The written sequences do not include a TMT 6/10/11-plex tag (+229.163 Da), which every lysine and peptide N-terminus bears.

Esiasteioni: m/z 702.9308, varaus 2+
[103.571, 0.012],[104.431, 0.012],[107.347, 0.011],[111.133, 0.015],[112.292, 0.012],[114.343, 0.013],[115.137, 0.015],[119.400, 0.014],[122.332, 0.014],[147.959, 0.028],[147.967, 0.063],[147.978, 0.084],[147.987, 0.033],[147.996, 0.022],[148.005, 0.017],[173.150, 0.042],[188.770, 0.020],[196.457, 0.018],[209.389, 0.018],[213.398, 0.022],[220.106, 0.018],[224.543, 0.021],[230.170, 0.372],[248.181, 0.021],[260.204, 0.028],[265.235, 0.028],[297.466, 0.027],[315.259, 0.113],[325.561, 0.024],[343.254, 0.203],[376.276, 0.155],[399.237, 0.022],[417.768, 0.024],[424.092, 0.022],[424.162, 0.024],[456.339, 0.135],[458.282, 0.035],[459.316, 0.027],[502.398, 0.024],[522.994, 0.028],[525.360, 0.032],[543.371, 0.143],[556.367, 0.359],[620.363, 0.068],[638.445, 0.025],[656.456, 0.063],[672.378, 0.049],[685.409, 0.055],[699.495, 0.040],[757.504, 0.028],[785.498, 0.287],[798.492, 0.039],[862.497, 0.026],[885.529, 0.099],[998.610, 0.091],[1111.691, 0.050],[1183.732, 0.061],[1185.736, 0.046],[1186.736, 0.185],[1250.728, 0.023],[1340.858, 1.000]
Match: LLSLEPM[+15.9949]K (prob. 0.99)
Mods: oxidation on M7 | Chemical formula: C58[13C]8H115N11[15N]2O17S | Share of listed intensity explained: 50% | Bond coverage: 6 of 7 | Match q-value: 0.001 | Protein: Interferon-induced, double-stranded RNA-activated protein kinase (EIF2AK2, A0A8C0TR41) | Measured neutral mass: 1403.847 Da | Stretches of unproven order: P6-M7
Peak assignments: cleaved tag = 230.170 | a1+ = 315.259 | b1+ = 343.254 | y1+ = 376.276 | b2+ = 456.339 | y2-CH4SO+ = 459.316 | b3-H2O+ = 525.360 | b3+ = 543.371 | y3-CH4SO+ = 556.367 | y3+ = 620.363 | b4-H2O+ = 638.445 | b4+ = 656.456 | y4-CH4SO+ = 685.409 | a5+ = 757.504 | b5+ = 785.498 | y5-CH4SO+ = 798.492 | y5+ = 862.497 | y6-CH4SO+ = 885.529 | y7-CH4SO+ = 998.610

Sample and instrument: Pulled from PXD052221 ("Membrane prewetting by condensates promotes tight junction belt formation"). Species sampled: Canis lupus familiaris. Experimental condition: strain: MDCK-II. Protein cleavage by trypsin. The instrument was Orbitrap Fusion Lumos.